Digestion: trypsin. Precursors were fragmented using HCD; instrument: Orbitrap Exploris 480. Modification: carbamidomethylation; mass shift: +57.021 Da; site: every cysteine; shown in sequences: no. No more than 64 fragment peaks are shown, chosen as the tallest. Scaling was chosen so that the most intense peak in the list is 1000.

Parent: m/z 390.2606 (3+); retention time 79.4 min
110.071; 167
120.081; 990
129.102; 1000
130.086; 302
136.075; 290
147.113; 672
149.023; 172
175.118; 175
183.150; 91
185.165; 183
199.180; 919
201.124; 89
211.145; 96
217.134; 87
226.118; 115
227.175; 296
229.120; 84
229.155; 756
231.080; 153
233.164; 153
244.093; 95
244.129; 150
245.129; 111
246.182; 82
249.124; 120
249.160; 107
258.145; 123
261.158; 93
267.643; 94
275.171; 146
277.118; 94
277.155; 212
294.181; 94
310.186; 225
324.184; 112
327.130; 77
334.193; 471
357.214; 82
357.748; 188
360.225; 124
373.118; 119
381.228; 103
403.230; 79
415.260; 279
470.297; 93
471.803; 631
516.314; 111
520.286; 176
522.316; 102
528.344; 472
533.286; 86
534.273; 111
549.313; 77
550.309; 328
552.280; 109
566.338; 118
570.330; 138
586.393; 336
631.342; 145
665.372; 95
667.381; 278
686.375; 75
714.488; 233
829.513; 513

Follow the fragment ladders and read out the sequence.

Since the precursor at m/z 390.2606 has charge 3+, its neutral mass is 1167.760 Da.

For the y series, read from the C-terminus and start from water plus a proton (19.018):
y1 147.113: +128.095 = K
y2 246.182: +99.069 = V
y3 360.225: +114.043 = N
y5 586.393: +226.168 = a mass that would fit L/I + L/I
y6 714.488: +128.095 = K
y7 829.513: +115.025 = D
What remains between the final y ion and the whole peptide (MH+)? 339.25 = a stretch of undetermined residues

These singly charged ions give only part of the sequence: <gap 339.25>DK<gap 226.168>NVK.

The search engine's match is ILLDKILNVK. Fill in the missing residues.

- ILL: calculated 339.252, observed 339.25
- IL: calculated 226.168, observed 226.168
Its calculated mass is 1167.759 Da, and the precursor gives 1167.760.

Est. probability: 0.99
Assignments:
y1: 147.113
y2: 246.182
y3: 360.225
y5: 586.393
y6: 714.488
y6++: 357.748
y7: 829.513
y7++: 415.260
y8++: 471.803
y9++: 528.344
b2: 227.175
y1-H2O: 129.102
y1-NH3: 130.086
y2-NH3: 229.155
a2: 199.180
internal-LD-CO: 201.124
internal-LD: 229.120
internal-DK: 244.129
internal-LDK: 357.214
internal-LLDK: 470.297